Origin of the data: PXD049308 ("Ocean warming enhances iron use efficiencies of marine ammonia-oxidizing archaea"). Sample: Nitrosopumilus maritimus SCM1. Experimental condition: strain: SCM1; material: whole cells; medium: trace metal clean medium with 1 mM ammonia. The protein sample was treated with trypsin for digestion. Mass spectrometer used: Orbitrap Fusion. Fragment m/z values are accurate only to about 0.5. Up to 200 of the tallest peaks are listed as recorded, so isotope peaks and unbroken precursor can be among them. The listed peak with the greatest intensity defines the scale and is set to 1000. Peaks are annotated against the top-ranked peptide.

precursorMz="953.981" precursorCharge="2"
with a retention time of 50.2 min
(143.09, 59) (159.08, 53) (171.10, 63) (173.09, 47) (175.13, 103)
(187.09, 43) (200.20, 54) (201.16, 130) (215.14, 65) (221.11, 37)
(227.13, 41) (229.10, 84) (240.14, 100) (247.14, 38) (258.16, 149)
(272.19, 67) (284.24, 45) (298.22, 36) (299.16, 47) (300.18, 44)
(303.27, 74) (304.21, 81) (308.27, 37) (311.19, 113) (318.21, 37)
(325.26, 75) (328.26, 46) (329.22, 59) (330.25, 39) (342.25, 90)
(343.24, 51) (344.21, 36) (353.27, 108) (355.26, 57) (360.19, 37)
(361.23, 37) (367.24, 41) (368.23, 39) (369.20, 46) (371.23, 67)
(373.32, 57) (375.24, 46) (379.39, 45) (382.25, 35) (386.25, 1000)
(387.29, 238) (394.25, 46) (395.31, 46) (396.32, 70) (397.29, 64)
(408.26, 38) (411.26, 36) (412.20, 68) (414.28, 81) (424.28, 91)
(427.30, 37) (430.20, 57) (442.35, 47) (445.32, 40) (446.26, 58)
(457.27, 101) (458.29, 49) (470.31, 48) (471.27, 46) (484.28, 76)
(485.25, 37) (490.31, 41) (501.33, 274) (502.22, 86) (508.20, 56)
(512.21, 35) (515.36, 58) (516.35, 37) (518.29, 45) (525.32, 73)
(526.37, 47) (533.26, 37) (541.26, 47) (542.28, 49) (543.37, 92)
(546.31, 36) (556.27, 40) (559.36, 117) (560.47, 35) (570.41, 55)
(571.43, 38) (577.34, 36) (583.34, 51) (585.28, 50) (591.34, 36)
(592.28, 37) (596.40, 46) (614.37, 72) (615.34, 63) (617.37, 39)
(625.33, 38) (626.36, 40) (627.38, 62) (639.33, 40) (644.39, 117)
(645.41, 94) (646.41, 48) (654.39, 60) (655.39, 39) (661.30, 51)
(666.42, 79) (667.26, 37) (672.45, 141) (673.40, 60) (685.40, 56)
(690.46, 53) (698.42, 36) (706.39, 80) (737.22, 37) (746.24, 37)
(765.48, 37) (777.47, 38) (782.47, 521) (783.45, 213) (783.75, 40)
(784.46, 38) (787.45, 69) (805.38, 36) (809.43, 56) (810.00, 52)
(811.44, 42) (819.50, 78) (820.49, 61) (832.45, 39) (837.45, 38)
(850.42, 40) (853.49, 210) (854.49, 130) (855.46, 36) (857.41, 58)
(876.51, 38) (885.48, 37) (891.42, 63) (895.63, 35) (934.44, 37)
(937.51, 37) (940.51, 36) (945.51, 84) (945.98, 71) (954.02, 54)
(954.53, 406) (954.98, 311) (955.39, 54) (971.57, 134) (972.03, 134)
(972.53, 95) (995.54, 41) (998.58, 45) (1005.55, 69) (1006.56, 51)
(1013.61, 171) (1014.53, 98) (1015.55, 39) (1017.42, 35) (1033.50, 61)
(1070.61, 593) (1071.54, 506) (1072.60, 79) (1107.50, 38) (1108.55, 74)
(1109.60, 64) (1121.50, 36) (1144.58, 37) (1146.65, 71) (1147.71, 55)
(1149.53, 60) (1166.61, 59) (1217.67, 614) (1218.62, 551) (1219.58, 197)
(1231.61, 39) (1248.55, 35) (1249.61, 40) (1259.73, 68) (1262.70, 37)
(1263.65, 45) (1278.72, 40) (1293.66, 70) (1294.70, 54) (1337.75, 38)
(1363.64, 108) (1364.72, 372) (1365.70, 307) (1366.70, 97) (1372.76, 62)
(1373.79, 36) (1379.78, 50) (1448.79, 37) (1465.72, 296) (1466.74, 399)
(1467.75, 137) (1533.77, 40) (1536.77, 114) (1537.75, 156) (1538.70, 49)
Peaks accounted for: 175.13 [y1 +R]; 386.25 [y3 +PN]; 501.33 [y4 +D]; 614.37 [y5 +I]; 685.40 [y6 +A]; 782.47 [y7 +P]; 853.49 [y8 +A]; 1013.61 [y9 +C[Carbamidomethyl]]; 1070.61 [y10 +G]; 1217.67 [y11 +F]; 1364.72 [y12 +F]; 1465.72 [y13 +T]; 1536.77 [y14 +A]; 171.10 [b2 +GL]; 258.16 [b3 +S]; 371.23 [b4 +L]; 442.35 [b5 +A]; 543.37 [b6 +T]; 690.46 [b7 +F]; 837.45 [b8 +F]; 1293.66 [b13]; 272.19 [y2-NH3]; 484.28 [y4-NH3]; 596.40 [y5-H2O]; 765.48 [y7-NH3]; 995.54 [y9-H2O]; 240.14 [b3-H2O]; 353.27 [b4-H2O]; 424.28 [b5-H2O]; 525.32 [b6-H2O]; 672.45 [b7-H2O]; 819.50 [b8-H2O]; 876.51 [b9-H2O]; 414.28 [a5]; 515.36 [a6]; 387.29 [y3 iso1]; 502.22 [y4 iso1]; 673.40 [b7-H2O iso1]; 783.45 [y7 iso1]; 854.49 [y8 iso1]; 1014.53 [y9 iso1]; 1071.54 [y10 iso1]; 1218.62 [y11 iso1]; 1294.70 [b13 iso1]; 1365.70 [y12 iso1]
Best candidate: GLSLATFFGC[Carbamidomethyl]APAIDPNR (confidence 0.99)
Calculated monoisotopic mass: 1905.9407 Da
Intensity explained: 46%
Cleavages seen: 15 of 17
Protein: Radical SAM domain protein (Nmar_1388, A9A3M2)
Species: Nitrosopumilus maritimus
Precursor neutral mass: 1905.947 Da